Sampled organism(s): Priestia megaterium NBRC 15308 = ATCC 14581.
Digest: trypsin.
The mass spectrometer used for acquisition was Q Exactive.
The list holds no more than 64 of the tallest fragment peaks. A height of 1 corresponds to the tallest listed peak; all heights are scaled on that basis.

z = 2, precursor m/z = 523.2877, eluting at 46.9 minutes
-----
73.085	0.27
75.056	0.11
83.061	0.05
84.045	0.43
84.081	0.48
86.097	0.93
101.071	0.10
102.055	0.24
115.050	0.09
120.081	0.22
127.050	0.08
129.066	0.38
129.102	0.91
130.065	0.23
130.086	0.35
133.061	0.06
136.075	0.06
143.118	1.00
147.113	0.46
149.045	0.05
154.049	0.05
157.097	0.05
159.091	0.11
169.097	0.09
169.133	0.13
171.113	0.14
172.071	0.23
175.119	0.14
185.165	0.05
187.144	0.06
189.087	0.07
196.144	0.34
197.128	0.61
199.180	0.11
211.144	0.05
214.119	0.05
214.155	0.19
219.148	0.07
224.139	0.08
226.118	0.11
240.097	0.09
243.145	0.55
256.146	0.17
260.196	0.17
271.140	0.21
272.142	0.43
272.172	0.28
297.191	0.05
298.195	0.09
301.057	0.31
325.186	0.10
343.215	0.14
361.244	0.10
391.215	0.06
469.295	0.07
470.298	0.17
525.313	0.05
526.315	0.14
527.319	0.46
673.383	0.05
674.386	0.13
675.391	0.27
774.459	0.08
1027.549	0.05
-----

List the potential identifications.
QIEQWTLK (95%)

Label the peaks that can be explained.
E-H2O immonium	84.045
K-NH3 immonium	84.081
L/I immonium	86.097
a1	101.071
E immonium	102.055
y1-H2O	129.102
y1-NH3	130.086
y1	147.113
W immonium	159.091
a2	214.155
b2-H2O	224.139
y2	260.196
y3	361.244
y5	675.391

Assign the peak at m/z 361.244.
The identity of the m/z 361.244 peak is y3: the last 3 residues (TLK), charge 1+.